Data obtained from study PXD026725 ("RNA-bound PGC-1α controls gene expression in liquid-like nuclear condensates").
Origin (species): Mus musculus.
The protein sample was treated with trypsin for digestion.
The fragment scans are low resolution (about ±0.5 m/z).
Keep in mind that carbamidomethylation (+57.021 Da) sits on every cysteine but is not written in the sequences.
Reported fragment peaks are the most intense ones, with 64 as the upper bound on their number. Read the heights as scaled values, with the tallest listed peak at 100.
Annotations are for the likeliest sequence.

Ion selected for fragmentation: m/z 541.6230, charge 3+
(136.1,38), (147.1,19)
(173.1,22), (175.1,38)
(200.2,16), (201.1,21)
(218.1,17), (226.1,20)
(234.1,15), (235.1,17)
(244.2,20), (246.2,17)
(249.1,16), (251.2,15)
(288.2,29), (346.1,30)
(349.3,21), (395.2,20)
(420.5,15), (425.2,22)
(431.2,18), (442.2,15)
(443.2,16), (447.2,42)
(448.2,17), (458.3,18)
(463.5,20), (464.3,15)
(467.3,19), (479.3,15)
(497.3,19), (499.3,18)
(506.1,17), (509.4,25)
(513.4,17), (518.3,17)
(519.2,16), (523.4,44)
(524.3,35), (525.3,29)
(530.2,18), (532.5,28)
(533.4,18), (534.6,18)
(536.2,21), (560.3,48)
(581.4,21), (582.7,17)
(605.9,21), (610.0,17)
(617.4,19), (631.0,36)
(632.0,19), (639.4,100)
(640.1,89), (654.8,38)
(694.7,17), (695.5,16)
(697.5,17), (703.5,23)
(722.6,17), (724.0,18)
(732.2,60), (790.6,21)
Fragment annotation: 175.1 is y1 +R; 447.2 is y4 +NTG; 560.3 is y5 +I; 697.5 is y6 +H; 639.4 is y11(2+); 703.5 is y12(2+) +Q; 732.2 is y13(2+) +G; 218.1 is b2 +CG; 346.1 is b3 +Q; 443.2 is b4 +P; 532.5 is b9(2+); 523.4 is b9-H2O(2+); 448.2 is y4 13C
Proposed sequence: CGQPIRLTHINTGR
P(correct): 99%
Modifications: only the fixed ones
Formula: C67H115N25O20S
Theoretical neutral mass: 1621.8471 Da
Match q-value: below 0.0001
Species: Mus musculus